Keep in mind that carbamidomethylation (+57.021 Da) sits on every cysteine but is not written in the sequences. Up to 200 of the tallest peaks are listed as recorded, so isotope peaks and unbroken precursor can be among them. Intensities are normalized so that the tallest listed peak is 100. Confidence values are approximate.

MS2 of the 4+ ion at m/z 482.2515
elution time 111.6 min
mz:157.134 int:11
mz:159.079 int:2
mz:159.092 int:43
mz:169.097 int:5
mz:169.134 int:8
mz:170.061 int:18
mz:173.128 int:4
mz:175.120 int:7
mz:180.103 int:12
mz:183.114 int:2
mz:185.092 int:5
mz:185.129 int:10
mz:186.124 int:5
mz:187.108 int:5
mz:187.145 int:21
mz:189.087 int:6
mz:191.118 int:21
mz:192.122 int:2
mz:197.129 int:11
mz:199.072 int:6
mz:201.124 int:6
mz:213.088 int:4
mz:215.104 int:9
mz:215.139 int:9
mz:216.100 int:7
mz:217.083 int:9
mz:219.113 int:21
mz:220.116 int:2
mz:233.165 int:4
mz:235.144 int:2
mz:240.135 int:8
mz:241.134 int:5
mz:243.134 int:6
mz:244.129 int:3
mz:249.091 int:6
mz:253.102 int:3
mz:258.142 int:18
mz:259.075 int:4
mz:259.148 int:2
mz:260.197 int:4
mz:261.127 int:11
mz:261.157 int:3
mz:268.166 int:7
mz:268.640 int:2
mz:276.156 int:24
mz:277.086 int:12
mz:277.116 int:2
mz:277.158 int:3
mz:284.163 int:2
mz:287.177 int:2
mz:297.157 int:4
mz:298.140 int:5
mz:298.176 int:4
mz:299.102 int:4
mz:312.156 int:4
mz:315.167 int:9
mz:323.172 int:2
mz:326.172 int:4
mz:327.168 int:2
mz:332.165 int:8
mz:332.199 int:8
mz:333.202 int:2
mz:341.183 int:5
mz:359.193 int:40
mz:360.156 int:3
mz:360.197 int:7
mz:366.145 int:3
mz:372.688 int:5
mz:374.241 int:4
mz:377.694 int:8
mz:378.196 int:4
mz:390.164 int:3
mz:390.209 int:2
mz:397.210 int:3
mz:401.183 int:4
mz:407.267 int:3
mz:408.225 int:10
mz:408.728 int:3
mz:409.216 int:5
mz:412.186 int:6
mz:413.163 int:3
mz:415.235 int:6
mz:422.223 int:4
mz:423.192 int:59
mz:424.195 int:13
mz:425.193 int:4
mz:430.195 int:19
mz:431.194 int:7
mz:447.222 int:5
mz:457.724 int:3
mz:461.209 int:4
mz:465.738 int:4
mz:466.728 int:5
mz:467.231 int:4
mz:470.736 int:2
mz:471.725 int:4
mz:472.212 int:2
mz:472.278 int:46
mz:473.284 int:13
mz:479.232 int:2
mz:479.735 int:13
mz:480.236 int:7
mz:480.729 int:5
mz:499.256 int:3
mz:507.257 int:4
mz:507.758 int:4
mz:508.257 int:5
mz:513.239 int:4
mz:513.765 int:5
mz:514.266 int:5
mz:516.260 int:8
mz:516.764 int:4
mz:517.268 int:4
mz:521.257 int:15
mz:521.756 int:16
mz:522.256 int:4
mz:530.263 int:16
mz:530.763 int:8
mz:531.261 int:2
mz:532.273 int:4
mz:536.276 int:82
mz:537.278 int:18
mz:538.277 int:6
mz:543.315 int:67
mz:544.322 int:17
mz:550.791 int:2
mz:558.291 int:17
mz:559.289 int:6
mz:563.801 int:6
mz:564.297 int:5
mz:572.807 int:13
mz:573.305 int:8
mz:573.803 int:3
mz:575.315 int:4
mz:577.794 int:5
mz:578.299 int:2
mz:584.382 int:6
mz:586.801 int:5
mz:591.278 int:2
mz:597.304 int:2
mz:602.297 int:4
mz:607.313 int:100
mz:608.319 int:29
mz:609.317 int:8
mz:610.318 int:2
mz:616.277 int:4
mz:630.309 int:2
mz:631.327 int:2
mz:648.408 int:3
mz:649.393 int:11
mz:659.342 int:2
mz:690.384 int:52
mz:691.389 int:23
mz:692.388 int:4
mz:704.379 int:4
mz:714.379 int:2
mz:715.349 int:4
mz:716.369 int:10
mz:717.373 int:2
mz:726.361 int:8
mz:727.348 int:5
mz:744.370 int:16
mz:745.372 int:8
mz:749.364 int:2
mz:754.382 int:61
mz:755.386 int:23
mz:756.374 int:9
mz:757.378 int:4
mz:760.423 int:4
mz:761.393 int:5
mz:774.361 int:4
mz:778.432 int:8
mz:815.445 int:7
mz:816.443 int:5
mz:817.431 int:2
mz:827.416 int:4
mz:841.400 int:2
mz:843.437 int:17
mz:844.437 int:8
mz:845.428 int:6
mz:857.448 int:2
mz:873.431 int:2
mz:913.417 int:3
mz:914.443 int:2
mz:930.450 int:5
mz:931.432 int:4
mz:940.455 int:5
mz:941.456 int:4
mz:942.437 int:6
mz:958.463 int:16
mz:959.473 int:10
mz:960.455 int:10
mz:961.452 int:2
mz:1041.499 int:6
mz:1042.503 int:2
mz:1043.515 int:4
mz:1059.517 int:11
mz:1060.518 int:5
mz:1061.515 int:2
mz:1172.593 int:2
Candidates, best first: no reliable match
Measured neutral mass: 1924.977 Da

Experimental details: The enzyme used for digestion was trypsin. Instrument: Q Exactive.